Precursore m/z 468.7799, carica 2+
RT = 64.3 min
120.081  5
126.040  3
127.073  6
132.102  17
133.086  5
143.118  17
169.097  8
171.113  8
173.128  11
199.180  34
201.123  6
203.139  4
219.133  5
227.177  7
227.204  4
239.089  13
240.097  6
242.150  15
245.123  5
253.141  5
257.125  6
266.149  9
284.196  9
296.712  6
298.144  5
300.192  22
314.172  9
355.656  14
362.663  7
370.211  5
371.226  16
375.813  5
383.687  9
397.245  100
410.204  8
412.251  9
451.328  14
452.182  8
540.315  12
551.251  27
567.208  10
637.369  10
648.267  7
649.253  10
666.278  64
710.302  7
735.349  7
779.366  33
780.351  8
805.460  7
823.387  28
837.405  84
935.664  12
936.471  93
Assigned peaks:
y1	132.102
y2	203.139
y3	300.192
y4	397.245
b2	171.113
b3	284.196
b4	412.251
b5	540.315
b6	637.369
b8	805.460
a2	143.118
internal PPA	266.149
internal LQQ	370.211
Matches:
#1 GLLQQPPAL [confident]
PTMs: none; Matched intensity: 26%; Bond coverage: 7 of 8; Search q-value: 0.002; From protein: Transcription factor E2F3 (E2F3, O00716); Position in protein: 111-119; Organism: Homo sapiens; Measured neutral mass: 935.545 Da

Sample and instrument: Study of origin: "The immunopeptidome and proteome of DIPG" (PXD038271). Sample: Homo sapiens. Sample conditions: strain: SU-DIPG38; material: cultured cells; health: diffuse intrinsic pontine glioma; medium: tumor stem medium; extract: HLA-A2 peptide pull-down (BB7.2); method: Q Exactive Plus, nanoLC-MS/MS DDA. Data were acquired on peptides that had not been treated with a protease.